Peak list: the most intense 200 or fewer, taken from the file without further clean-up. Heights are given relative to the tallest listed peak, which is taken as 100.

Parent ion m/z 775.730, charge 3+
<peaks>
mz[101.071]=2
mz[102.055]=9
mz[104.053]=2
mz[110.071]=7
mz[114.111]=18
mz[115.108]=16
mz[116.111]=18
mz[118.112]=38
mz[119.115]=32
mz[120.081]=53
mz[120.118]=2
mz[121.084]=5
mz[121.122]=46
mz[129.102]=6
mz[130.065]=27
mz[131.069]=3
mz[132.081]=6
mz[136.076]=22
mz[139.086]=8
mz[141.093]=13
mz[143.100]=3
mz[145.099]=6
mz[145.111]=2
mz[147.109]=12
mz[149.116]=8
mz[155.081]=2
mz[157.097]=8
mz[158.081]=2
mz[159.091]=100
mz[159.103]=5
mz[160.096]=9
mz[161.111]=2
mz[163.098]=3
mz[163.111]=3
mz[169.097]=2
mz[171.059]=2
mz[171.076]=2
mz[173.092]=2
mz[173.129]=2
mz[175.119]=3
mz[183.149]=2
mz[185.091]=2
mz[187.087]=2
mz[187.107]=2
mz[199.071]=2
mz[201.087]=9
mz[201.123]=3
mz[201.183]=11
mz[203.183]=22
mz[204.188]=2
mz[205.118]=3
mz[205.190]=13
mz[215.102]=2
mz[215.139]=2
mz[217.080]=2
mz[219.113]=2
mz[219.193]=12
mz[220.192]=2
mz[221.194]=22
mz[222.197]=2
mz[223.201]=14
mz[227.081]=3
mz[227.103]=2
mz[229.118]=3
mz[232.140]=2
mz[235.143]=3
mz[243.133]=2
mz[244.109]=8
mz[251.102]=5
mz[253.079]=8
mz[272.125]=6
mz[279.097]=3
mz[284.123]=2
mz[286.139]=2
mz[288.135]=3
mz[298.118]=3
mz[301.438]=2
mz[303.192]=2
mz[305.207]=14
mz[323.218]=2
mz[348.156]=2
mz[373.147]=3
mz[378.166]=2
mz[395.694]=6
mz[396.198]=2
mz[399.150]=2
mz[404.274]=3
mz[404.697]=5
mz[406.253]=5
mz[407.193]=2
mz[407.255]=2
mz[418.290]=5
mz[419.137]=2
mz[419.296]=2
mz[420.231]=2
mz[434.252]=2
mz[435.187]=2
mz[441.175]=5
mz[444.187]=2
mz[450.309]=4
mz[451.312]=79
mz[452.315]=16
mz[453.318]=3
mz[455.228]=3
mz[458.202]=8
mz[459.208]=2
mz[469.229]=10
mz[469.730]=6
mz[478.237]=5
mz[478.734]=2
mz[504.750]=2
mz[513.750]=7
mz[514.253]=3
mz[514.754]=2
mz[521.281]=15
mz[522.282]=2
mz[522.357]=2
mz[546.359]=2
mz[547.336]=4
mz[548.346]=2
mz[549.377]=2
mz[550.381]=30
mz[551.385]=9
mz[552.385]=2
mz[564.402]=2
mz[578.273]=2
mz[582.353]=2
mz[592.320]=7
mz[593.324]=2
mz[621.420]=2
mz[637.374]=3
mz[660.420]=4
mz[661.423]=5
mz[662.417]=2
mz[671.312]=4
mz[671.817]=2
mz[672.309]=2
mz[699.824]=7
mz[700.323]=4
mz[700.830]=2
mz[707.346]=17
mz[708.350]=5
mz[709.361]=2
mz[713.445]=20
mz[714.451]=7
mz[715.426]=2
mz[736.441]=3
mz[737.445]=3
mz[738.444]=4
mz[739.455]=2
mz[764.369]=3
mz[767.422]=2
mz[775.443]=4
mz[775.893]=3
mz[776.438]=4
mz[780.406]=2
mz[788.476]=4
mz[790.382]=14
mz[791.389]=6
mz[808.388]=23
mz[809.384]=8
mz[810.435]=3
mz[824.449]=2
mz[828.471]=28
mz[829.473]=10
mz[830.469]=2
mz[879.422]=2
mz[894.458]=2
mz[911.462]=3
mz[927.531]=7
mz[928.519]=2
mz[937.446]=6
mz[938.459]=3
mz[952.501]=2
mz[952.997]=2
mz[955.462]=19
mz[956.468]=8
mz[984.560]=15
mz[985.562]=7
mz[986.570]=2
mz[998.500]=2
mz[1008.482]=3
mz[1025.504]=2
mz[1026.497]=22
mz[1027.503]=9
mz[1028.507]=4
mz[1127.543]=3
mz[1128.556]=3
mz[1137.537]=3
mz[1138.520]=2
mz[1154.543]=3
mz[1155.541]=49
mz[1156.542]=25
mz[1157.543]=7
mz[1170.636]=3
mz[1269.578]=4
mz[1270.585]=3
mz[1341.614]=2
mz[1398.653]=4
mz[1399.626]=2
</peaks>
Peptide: [+304.2054]-TDADTFAEWGVDYVK[+304.2054] 99%
PTMs: an iTRAQ 8-plex tag on the N-terminus and an iTRAQ 8-plex tag on K15; Chemical formula: C92[13C]14H157N23[15N]2O33; Calculated monoisotopic mass: 2324.1786 Da; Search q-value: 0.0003; Protein match: Alpha-galactosidase (C7M84_008819, A0A3R7M4M2); Observed mass: 2324.168 Da
Assignments: 451.312 y1; 550.381 y2; 713.445 y3; 828.471 y4; 927.531 y5; 984.560 y6; 1170.636 y7; 406.253 b1; 521.281 b2; 592.320 b3; 707.346 b4; 808.388 b5; 955.462 b6; 1026.497 b7; 1155.541 b8; 1341.614 b9; 1398.653 b10; 790.382 b5-H2O; 937.446 b6-H2O; 1008.482 b7-H2O; 1137.537 b8-H2O; 998.500 a7; 1127.543 a8; 129.102 internal GV-CO; 157.097 internal GV; 173.092 internal AE-CO; 187.107 internal VD-CO; 199.071 internal DT-H2O; 201.087 internal AE; 215.102 internal VD; 217.080 internal DT; 219.113 internal FA; 251.102 internal DY-CO; 279.097 internal DY; 348.156 internal FAE; 373.147 internal EWG; 378.166 internal VDY; 435.187 internal ADTF; 444.187 internal AEWG; 458.202 internal WGVD; 102.055 Imm-E; 136.076 Imm-Y; 159.091 Imm-W; 114.111 reporter ion; 115.108 reporter ion; 116.111 reporter ion; 118.112 reporter ion; 119.115 reporter ion; 120.118 reporter ion; 121.122 reporter ion; 160.096 Imm-W isotope; 407.255 b1 isotope; 452.315 y1 isotope; 453.318 y1 2nd isotope; 459.208 internal WGVD isotope; 522.282 b2 isotope; 551.385 y2 isotope; 552.385 y2 2nd isotope; 593.324 b3 isotope; 708.350 b4 isotope; 714.451 y3 isotope; 791.389 b5-H2O isotope; 809.384 b5 isotope; 829.473 y4 isotope; 830.469 y4 2nd isotope; 956.468 b6 isotope; 985.562 y6 isotope; 986.570 y6 2nd isotope; 1027.503 b7 isotope; 1028.507 b7 2nd isotope; 1128.556 a8 isotope; 1156.542 b8 isotope; 1157.543 b8 2nd isotope

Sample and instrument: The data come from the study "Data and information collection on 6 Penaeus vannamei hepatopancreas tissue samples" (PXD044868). Origin (species): Penaeus vannamei. Sample conditions: material: hepatopancreas; treatment: white spot syndrome virus infection; time: 12 h post infection. The proteins had been digested by trypsin. Analysis was carried out on Q Exactive HF.